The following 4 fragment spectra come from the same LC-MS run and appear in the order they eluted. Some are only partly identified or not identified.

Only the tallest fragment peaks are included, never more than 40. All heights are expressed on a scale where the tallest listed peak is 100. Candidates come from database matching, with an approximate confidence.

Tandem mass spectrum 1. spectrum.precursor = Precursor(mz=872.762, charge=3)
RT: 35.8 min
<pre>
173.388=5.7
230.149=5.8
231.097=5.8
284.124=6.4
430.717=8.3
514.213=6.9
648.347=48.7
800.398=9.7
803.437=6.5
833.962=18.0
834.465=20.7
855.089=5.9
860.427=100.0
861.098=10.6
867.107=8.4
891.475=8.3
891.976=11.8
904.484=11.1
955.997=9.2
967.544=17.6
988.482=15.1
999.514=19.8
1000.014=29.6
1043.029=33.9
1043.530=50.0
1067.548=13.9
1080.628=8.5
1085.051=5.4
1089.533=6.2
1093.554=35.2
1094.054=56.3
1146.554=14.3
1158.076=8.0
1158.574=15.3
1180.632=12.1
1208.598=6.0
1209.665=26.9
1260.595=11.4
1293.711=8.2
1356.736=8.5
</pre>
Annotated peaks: b3-H2O 284.124, b5-H2O 514.213, y8 803.437, y15++ 833.962, y15++ isotope 834.465, y16++ 891.475, y16++ isotope 891.976, y9 904.484, y17++ 955.997, y18++ 999.514, y18++ isotope 1000.014, y19++ 1043.029, y19++ isotope 1043.530, y10 1067.548, y20++ 1093.554, y20++ isotope 1094.054, y21++ 1158.076, y21++ isotope 1158.574, y11 1180.632, y22++ 1208.598, y12 1293.711
Hits:
1. EATETSSEDPLYILYTSGTTGRPK, 0.99
Monoisotopic mass: 2615.2603 Da
Backbone bonds with an ion: 13 of 23
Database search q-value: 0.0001
Species: Ferrimicrobium acidiphilum
Another precursor seems to contribute: GITKPIELDLEFNGTQPDPYGGVR, 3+, precursor 872.78. Ions: y6 648.347, y8 860.427, b9 967.544, y9 988.482, b10 1080.628, y10 1089.533, y11 1146.554, y12 1260.595, b12 1356.736

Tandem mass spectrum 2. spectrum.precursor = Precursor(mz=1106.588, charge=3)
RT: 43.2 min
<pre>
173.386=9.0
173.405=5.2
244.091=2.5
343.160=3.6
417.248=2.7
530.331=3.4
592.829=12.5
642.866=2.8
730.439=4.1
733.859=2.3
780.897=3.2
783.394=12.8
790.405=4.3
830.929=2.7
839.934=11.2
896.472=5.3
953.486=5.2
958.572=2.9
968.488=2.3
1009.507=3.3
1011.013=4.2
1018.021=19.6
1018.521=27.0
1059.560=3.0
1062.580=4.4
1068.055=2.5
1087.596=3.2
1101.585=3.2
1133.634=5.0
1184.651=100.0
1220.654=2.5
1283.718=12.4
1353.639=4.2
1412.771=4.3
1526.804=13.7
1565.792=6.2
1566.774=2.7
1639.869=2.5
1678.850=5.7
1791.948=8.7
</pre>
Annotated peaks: int NE 244.091, int NEV 343.160, y3 417.248, y4 530.331, y10++ 592.829, y6 730.439, b16++ 783.394, b17-H2O++ 830.929, b17++ 839.934, b18++ 896.472, b19++ 953.486, y8 958.572, b20-NH3++ 1009.507, b20++ 1018.021, b20++ isotope 1018.521, b11 1062.580, y9 1087.596, b12 1133.634, y10 1184.651, b13 1220.654, y11 1283.718, y12 1412.771, y13 1526.804, b16 1565.792, y14 1639.869, b17 1678.850, b18 1791.948
Hits:
1. VLLSGEGLHGVASSEELINEVPEEVTVIELR, 0.90
Monoisotopic mass: 3316.7402 Da
Backbone bonds with an ion: 14 of 30
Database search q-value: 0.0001
Species: Ferrimicrobium acidiphilum

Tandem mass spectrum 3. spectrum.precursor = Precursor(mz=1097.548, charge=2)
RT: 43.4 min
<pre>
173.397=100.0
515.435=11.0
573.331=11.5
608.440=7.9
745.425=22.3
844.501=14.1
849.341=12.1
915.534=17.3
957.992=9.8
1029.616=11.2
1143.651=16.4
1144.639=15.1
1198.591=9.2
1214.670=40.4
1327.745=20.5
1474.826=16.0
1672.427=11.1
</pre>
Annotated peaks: y6 573.331, y8 745.425, y9 844.501, b8-H2O 849.341, y10 915.534, y12 1143.651, y13 1214.670, y14 1327.745, y15 1474.826
Hits:
1. SGETEDTFIADLAVATGAGQIK, 0.90
Monoisotopic mass: 2193.0801 Da
Backbone bonds with an ion: 8 of 21
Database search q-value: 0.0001
Species: Ferrimicrobium acidiphilum

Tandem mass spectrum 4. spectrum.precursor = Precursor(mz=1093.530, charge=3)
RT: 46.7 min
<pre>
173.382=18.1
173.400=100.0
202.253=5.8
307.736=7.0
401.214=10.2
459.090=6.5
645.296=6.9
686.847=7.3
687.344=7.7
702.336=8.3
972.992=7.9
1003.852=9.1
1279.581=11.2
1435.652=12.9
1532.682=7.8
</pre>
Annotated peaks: y3 401.214, y6 702.336, y11 1279.581, y13 1435.652
Hits:
1. TVM[+15.9949]ITGDNPLTAAAIASEAGVDDYLAEATPER, 0.60
2. another sequence or form, 0.40

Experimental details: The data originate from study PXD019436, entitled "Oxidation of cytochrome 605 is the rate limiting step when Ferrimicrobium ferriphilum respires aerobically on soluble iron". The biological material was derived from Ferrimicrobium acidiphilum DSM 19497. Protease for the digest: trypsin. Fragmentation by HCD; spectra measured on Orbitrap Fusion.